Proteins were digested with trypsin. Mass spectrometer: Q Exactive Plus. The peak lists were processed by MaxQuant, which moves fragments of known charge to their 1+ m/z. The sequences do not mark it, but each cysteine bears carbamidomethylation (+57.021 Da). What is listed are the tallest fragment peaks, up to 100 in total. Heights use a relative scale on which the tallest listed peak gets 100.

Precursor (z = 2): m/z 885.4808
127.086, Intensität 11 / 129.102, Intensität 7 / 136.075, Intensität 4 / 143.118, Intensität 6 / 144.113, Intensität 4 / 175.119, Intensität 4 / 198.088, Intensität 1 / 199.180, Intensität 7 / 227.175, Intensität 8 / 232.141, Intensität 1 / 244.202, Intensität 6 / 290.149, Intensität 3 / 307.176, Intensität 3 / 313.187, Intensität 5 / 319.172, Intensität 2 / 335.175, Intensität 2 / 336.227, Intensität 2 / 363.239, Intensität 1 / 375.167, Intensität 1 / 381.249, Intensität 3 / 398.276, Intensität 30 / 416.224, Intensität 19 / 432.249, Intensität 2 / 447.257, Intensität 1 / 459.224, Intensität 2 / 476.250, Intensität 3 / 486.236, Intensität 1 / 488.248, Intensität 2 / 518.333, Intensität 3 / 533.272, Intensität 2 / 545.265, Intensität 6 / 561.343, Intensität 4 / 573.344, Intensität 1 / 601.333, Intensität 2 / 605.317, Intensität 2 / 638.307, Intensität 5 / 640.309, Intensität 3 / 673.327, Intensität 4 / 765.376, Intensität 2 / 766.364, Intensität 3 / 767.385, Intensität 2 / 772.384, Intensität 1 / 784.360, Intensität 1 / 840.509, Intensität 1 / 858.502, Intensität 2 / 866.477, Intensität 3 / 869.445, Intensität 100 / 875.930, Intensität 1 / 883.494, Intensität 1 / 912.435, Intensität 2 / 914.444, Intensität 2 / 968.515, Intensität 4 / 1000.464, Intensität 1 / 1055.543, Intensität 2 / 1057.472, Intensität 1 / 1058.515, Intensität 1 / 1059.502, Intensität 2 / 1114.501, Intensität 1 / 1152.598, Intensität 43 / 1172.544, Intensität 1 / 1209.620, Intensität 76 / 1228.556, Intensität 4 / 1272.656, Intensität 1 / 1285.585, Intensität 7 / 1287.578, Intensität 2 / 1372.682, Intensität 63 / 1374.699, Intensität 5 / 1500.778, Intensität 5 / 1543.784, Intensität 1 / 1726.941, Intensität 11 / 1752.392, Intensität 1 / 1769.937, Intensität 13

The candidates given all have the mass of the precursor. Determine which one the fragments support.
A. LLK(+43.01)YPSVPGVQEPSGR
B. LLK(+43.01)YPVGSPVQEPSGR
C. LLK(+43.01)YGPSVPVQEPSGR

Choice C (LLK(+43.01)YGPSVPVQEPSGR).

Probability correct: 90%
Ion assignments:
136.075,immonium Y
175.119,y1
199.180,a2
227.175,b2
232.141,y2
319.172,y3
381.249,b3-NH3
398.276,b3
416.224,y4
476.250,y9-NH3++
545.265,y5
561.343,b4
601.333,b5-NH3
605.317,y12++
673.327,y6
869.445,y8
883.494,b8-H2O
968.515,y9
1055.543,y10
1152.598,y11
1209.620,y12
1372.682,y13
1543.784,y14